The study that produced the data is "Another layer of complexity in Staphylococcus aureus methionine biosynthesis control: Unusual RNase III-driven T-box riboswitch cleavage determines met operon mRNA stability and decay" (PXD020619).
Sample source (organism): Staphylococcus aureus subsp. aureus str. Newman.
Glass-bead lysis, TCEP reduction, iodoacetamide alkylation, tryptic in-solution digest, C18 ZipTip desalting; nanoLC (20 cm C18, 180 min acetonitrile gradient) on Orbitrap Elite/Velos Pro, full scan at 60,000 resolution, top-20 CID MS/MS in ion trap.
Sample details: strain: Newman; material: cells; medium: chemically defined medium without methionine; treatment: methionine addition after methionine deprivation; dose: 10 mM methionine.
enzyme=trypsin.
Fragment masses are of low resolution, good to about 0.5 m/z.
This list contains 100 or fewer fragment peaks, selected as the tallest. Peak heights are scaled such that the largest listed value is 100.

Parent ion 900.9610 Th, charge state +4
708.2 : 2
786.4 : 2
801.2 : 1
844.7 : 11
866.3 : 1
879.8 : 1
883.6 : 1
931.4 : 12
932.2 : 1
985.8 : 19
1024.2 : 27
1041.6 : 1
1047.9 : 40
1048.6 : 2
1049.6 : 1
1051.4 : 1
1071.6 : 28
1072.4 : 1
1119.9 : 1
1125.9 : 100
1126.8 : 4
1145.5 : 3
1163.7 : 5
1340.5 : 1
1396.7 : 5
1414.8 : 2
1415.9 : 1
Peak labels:
- 1048.6: y9
- 1145.5: y20++
- 844.7: y22+++ +IE
- 1396.7: y24++ +PY
- 931.4: y24+++
- 985.8: y25+++ +Y
- 1024.2: y26+++ +D
- 1047.9: y27+++ +A
- 1071.6: y28+++ +A
- 1125.9: y29+++ +Y
- 1163.7: y30+++ +L
- 1049.6: y9 isotope
Match: ILYAADYPYIEPEKLGVFLDELGLTDEEKEK (confidence 90%)
Chemical formula: C167H254N34O54; Monoisotopic mass: 3599.8175 Da; Precursor mass error: -0.7 ppm; Cleavages seen: 10 of 30; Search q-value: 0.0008; Protein: Amidohydrolase family protein (NWMN_2479, A0A0H3KJ04); Neutral mass: 3599.815 Da